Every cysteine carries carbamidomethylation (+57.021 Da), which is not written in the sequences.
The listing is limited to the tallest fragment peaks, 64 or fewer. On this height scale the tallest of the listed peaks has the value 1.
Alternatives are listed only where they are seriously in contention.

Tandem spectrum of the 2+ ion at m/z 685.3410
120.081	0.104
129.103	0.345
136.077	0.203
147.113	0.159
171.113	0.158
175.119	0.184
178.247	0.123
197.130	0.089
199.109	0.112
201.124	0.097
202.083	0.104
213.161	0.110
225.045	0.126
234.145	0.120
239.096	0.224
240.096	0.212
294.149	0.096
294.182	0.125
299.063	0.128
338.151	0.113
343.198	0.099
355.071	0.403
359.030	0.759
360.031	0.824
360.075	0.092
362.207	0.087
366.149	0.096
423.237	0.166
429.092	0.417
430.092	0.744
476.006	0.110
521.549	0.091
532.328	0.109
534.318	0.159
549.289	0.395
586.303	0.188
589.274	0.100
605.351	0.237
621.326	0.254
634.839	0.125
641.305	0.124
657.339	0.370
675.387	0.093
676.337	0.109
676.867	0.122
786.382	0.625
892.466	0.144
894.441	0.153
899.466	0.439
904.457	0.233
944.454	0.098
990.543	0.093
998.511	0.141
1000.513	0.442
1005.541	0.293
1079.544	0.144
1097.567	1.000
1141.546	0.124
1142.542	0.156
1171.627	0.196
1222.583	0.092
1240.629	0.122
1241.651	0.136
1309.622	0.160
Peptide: ASNPTLEAYFTR (firm, 99%)
Mods: none
Molecular formula: C61H92N16O20
Calculated mass: 1368.6674 Da
Matched intensity: 30%
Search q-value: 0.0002
Organism: Caenorhabditis elegans
Neutral mass: 1368.667 Da
Ions assigned: 1097.567 [y9], 786.382 [y6], 1000.513 [y8], 899.466 [y7], 549.289 [y9^2], 657.339 [y5], 136.077 [Imm-Y], 586.303 [y4], 175.119 [y1], 423.237 [y3], 676.337 [precursor-18^2], 120.081 [Imm-F]

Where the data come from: The biological source of the sample is Caenorhabditis elegans. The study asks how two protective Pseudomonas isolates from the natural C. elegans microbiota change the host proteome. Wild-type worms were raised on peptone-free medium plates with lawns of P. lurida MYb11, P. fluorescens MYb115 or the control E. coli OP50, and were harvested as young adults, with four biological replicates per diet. Recorded for this sample: material: whole body; genotype: wild type; treatment: Pseudomonas lurida MYb11; time: 12 h post L4 (young adult); medium: peptone-free medium plates. Protein digestion was performed with trypsin. How were the spectra acquired? On Orbitrap Fusion Lumos, using HCD.